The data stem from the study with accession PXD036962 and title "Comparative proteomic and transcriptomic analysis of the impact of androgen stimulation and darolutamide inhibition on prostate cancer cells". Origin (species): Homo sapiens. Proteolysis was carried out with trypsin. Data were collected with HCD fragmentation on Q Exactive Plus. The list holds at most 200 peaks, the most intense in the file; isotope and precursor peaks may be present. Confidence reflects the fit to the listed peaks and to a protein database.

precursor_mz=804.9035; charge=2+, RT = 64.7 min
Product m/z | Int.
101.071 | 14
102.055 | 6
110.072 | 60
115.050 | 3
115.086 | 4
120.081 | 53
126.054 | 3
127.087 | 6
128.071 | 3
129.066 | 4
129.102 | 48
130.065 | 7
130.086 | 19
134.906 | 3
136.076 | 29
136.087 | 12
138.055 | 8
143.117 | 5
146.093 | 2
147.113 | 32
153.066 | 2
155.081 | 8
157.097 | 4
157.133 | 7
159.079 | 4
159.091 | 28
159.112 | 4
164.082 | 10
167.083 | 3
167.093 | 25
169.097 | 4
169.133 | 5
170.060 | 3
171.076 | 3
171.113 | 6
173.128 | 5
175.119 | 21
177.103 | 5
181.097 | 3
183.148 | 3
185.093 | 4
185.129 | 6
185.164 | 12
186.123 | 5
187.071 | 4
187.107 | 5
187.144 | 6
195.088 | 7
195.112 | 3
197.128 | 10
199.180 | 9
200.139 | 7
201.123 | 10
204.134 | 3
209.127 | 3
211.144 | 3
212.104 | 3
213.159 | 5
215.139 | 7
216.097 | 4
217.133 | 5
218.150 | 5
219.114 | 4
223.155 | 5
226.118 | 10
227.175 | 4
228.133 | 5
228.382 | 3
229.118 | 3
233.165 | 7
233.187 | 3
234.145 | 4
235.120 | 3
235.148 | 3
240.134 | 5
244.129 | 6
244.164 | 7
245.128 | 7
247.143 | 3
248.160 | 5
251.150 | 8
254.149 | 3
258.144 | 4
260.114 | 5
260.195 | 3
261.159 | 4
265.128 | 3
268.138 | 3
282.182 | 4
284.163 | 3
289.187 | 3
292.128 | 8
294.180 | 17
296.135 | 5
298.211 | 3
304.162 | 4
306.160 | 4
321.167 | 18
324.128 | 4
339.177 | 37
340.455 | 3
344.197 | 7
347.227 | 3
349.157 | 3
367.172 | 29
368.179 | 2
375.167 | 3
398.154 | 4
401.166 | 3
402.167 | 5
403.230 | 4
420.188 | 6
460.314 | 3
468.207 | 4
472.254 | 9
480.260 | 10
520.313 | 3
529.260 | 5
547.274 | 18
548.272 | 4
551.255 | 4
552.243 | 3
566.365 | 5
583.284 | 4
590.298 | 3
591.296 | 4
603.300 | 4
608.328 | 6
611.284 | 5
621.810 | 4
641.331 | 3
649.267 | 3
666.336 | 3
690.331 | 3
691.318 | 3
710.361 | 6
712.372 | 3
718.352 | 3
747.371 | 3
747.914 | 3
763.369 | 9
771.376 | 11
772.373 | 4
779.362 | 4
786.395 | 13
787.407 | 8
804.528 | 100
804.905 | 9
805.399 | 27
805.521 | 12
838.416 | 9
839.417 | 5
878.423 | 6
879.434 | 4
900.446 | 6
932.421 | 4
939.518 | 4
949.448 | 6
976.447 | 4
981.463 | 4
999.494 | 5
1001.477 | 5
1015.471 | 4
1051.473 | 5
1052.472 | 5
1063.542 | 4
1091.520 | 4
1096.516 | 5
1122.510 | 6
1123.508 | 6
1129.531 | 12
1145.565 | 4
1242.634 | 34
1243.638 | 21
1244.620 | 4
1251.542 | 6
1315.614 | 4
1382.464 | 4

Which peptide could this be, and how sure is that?
- ATGHPFVQYQWFK, probability 99%

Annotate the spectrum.
110.072	imm. H
120.081	imm. F
129.102	y1-H2O
339.177	a4
1242.634	y9
147.113	y1
136.076	imm. Y
367.172	b4
159.091	imm. W
1243.638	y9 M+1
130.086	y1-NH3
294.180	y2
101.071	imm. Q
1129.531	b10
771.376	y5
480.260	y3
838.416	b8
472.254	PFVQ internal
155.081	b2-H2O
344.197	PFV internal
608.328	y4
420.188	QYQ internal
710.361	b7
839.417	b8 M+1
1001.477	b9
611.284	b6
296.135	TGH internal
1145.565	y8
591.296	y4-NH3
1315.614	b11
981.463	y7-NH3
621.810	y9^2+
772.373	y5 M+1
212.104	b3-H2O
349.157	b4-H2O
368.179	b4 M+1

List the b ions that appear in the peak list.
b4, b6, b7, b8, b9, b10 and b11.

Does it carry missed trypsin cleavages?
No.